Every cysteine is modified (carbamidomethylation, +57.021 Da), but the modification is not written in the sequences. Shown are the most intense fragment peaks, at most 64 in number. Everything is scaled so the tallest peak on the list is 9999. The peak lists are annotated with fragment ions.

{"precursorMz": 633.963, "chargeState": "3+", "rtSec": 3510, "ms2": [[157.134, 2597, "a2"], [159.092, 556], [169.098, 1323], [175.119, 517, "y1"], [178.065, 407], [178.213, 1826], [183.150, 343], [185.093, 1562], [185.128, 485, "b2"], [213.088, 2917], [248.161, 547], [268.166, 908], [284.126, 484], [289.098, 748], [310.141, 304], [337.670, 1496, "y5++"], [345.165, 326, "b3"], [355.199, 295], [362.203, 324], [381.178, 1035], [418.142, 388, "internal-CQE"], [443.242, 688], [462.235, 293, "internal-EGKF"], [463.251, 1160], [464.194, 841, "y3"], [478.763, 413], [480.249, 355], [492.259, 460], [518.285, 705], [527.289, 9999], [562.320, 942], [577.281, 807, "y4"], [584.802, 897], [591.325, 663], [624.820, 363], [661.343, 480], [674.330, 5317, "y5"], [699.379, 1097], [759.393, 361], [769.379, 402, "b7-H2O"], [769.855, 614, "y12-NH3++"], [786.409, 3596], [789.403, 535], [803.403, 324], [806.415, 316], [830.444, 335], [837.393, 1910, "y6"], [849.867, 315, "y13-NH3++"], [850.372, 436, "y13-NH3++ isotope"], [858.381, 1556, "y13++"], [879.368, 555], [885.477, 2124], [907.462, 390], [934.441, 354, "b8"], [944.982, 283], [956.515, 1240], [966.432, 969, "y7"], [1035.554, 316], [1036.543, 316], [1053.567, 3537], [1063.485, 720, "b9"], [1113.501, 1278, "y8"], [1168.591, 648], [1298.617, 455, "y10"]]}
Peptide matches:
- AICQEGKFEYPICER, 99%
PTMs: only the fixed ones | Molecular formula: C82H126N22O26S2 | Share of listed intensity explained: 32% | Bonds covered: 10 of 14 | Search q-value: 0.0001 | Measured neutral mass: 1898.867 Da

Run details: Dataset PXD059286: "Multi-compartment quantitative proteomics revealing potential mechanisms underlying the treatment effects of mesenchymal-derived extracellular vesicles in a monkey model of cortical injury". The sample was prepared from Macaca mulatta. The sample: material: depleted plasma; health: cortical injury of primary motor cortex; time: 14 days after injury (before second infusion). Enzyme used for proteolysis: trypsin. Note that the data were acquired on Orbitrap Fusion Lumos with HCD fragmentation.